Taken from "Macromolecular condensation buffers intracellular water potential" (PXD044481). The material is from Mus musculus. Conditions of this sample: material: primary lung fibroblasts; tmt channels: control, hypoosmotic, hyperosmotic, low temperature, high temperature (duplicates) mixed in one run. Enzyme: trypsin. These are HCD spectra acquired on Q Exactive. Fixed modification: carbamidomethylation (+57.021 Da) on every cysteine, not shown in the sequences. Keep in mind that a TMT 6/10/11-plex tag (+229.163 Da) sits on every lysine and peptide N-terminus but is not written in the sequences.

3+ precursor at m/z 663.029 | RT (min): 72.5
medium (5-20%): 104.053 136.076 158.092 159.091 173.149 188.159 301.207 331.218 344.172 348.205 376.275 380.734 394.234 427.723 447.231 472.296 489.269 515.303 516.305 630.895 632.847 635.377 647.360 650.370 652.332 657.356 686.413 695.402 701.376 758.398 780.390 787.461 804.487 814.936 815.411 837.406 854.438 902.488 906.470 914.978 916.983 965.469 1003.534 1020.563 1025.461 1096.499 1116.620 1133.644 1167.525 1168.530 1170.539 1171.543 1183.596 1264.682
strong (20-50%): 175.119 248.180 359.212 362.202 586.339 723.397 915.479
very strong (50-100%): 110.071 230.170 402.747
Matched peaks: 376.275 is y1, 804.487 is y5, 402.747 is y5++, 1020.563 is y7, 1133.644 is y8, 1264.682 is y9, 632.847 is y9++, 701.376 is y10++, 758.398 is y11++, 814.936 is y12++, 359.212 is b1, 472.296 is b2, 586.339 is b3, 723.397 is b4, 362.202 is b4++, 854.438 is b5, 427.723 is b5++, 1183.596 is b8, 686.413 is y4-NH3, 787.461 is y5-NH3, 394.234 is y5-NH3++, 902.488 is y6-NH3, 1003.534 is y7-NH3, 1116.620 is y8-NH3, 837.406 is b5-NH3, 331.218 is a1, 695.402 is a4, 657.356 is precursor-NH3+++, 104.053 is Imm-M, 110.071 is Imm-H, 230.170 is tag ion
ID: ELNHMLTDTGNRK, probability 0.99
Modifications: only the fixed ones | Molecular formula: C78[13C]8H145N23[15N]2O26S | Theoretical neutral mass: 1986.0722 Da | Share of listed intensity explained: 64% | Bonds covered: 8 of 12 | Protein match: Protein S100-A16 (S100a16, Q9D708) | Protein's organism: Mus musculus | Precursor neutral mass: 1986.065 Da | Order not shown by the fragments: T7-D8, T9-R12